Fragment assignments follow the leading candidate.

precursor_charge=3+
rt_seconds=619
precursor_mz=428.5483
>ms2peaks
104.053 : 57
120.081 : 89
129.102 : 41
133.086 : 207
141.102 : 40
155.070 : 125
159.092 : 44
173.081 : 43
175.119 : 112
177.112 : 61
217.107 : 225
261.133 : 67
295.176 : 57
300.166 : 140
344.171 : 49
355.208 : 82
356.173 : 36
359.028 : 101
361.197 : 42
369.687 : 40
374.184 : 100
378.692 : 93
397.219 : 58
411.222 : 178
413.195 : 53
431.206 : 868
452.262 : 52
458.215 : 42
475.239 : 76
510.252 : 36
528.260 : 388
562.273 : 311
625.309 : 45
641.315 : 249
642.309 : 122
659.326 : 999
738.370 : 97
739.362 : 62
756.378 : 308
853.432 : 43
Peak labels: 175.12 y1 +R, 361.20 y2 +W, 475.24 y3 +N, 562.27 y4 +S, 659.33 y5 +P, 756.38 y6 +P, 378.69 y6²⁺, 853.43 y7 +P, 300.17 b2 +K(+114.04)G, 431.21 b3 +M, 528.26 b4 +P, 625.31 b5 +P, 344.17 y2-NH3, 458.22 y3-NH3, 641.32 y5-H2O, 738.37 y6-H2O, 369.69 y6-H2O²⁺, 413.20 b3-H2O, 510.25 b4-H2O, 104.05 imm. M, 159.09 imm. W
Hits:
  K(+114.04)GMPPPSNWR | 99%
Mods: a diglycine remnant of ubiquitin on K1; Calculated monoisotopic mass: 1282.6241 Da; Intensity explained: 70%; Bond coverage: 8 of 9; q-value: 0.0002; Precursor neutral mass: 1282.623 Da; Residues whose order the peaks leave open: K1-G2

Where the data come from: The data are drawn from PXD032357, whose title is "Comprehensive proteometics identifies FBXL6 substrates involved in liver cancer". The sample originates from Mus musculus. Sample details: material: liver tissue; health: hepatocellular carcinoma. Enzymatic digestion was performed using trypsin. The instrument in this experiment was Orbitrap Fusion; ions were fragmented by HCD.